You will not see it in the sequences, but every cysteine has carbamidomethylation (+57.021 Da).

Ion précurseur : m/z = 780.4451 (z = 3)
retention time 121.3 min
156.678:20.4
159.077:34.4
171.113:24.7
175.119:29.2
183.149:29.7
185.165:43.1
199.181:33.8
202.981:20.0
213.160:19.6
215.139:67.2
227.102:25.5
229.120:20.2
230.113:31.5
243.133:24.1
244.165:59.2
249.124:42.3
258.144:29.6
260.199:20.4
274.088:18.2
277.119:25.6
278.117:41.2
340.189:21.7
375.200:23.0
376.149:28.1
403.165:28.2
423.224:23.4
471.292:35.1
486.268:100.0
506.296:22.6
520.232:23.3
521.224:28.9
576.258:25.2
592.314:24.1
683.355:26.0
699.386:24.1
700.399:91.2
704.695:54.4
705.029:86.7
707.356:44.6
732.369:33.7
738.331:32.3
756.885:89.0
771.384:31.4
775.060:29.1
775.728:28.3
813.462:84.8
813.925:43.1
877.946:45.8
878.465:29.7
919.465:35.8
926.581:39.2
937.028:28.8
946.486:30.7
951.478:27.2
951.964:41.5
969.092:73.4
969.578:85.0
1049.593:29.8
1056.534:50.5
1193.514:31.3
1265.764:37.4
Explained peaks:
| m/z | ion |
|---|---|
| 244.17 | y2 +PK |
| 700.40 | y7 |
| 926.58 | y9 +LI |
| 1265.76 | y12 +PEI |
| 969.09 | y18^2 |
| 243.13 | b2 +EI |
| 403.17 | b3 +C |
| 946.49 | b8 |
| 215.14 | a2 |
First choice: EICPPHLVKPEILIGTGQLPK (confidence 0.90)
Precursor mass error: +2.2 ppm
Bond coverage: 7 of 20
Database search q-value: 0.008
Organism: Aquifex aeolicus
Precursor neutral mass: 2338.313 Da
Order not shown by the fragments: E1-I2, P4-V8, P10-I12, G15-L19, P20-K21

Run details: Organism of origin: Aquifex aeolicus. Sample details: strain: VF5; material: cells; medium: SME mineral medium with H2/CO2 and thiosulfate; time: late exponential phase; extract: soluble fraction. Cleavage enzyme: trypsin. Instrument used: Q Exactive. Fragmentation used: HCD.